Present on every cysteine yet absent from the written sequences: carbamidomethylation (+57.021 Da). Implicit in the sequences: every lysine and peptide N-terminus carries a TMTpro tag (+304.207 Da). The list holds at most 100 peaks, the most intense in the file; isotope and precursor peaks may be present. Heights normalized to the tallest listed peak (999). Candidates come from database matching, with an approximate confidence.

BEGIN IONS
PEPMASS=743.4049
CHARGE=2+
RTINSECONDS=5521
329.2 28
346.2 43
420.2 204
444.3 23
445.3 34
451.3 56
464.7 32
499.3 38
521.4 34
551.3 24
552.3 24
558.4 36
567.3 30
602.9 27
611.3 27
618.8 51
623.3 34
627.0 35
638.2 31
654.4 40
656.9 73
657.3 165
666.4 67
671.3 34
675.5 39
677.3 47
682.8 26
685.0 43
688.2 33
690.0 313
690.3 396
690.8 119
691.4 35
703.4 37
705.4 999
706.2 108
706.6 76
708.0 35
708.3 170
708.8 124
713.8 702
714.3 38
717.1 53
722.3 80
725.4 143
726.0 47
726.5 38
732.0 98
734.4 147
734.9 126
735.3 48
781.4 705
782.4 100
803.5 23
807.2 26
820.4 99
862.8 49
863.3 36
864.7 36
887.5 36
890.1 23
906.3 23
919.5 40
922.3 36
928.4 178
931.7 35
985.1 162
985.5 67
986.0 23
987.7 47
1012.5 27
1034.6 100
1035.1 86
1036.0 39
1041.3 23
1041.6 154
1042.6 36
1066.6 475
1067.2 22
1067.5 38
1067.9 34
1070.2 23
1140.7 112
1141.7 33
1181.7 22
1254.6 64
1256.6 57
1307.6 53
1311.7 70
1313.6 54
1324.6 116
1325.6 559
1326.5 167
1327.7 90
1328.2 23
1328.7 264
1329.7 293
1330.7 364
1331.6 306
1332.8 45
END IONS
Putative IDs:
1. DFVDFIVNGR - near certain
Mods: only the fixed ones
Calculated monoisotopic mass: 1484.7948 Da
Intensity explained: 34%
Bond coverage: 9 of 9
Protein match: Putative oxidoreductase (KY5_7111, A0A291QK86)
Taxon: Streptomyces formicae
Marked peaks: 346.2 is y3+, 445.3 is y4+, 558.4 is y5+, 705.4 is y6+, 820.4 is y7+, 919.5 is y8+, 1066.6 is y9+, 420.2 is b1+, 567.3 is b2+, 666.4 is b3+, 781.4 is b4+, 928.4 is b5+, 1041.6 is b6+, 1140.7 is b7+, 1254.6 is b8+, 1311.7 is b9+, 329.2 is y3-NH3+, 803.5 is y7-NH3+, 734.4 is parent-H2O++, 782.4 is b4+ M+1, 1042.6 is b6+ M+1, 1141.7 is b7+ M+1

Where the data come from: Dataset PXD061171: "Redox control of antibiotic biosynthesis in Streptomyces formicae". Sample source (organism): Streptomyces formicae. Sample conditions: material: whole-cell biomass; medium: SFM agar; time: 5 days growth. The enzyme used for digestion was trypsin. Tandem mass spectra were obtained on Orbitrap Eclipse by means of CID fragmentation. The fragment scans are low resolution (about ±0.5 m/z).